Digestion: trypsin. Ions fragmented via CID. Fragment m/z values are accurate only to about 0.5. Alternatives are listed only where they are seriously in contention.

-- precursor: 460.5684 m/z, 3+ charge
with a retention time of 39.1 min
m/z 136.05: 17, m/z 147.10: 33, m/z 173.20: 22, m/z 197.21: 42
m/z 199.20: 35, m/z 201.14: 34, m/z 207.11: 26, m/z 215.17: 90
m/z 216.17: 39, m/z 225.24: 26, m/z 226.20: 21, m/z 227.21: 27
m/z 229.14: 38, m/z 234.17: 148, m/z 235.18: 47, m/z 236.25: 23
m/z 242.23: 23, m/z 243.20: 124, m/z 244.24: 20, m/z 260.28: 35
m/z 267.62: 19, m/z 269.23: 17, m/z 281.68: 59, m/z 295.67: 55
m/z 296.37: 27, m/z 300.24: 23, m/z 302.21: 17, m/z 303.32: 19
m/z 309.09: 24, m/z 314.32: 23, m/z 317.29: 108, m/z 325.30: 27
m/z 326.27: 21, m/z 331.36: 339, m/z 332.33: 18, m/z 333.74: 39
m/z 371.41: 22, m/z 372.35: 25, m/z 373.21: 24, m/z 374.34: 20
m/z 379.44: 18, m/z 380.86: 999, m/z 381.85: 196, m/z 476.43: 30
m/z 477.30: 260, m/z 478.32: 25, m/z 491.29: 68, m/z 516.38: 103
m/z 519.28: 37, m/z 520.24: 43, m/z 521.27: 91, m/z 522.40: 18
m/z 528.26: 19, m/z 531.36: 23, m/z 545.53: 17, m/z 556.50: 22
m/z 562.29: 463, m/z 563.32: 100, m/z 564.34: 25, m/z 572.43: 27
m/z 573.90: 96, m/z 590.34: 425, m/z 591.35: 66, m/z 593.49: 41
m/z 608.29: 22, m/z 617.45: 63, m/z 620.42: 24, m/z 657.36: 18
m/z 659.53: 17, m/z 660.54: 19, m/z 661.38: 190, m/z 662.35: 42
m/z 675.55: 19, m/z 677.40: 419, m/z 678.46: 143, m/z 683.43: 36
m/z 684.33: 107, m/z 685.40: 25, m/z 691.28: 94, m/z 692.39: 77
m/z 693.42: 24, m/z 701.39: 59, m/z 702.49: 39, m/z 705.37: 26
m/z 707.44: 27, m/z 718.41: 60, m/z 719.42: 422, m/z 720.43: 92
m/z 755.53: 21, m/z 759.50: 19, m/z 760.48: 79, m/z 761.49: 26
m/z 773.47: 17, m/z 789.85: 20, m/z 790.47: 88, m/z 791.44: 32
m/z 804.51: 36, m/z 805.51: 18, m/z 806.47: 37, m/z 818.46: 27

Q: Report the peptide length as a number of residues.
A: A total of 14 residues.

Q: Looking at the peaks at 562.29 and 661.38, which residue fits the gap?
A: A gap of 99.09 fits valine (V), residue mass 99.07.

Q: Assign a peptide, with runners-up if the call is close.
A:
  GHPAGAAVELQDSK	0.99

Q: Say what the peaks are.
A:
  234.17 y2
  477.30 y4
  590.34 y5
  719.42 y6
  818.46 y7
  491.29 b6
  562.29 b7
  661.38 b8
  331.36 b8²⁺
  790.47 b9
  516.38 b11²⁺
  573.90 b12²⁺
  701.39 y6-H2O
  478.32 y4 13C
  563.32 b7 13C
  591.35 y5 13C
  662.35 b8 13C
  720.43 y6 13C
  791.44 b9 13C

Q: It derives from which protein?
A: SAM-dependent methyltransferase (B9G79_02965, A0A1Z3N556, Bdellovibrio bacteriovorus), residues 33 to 46.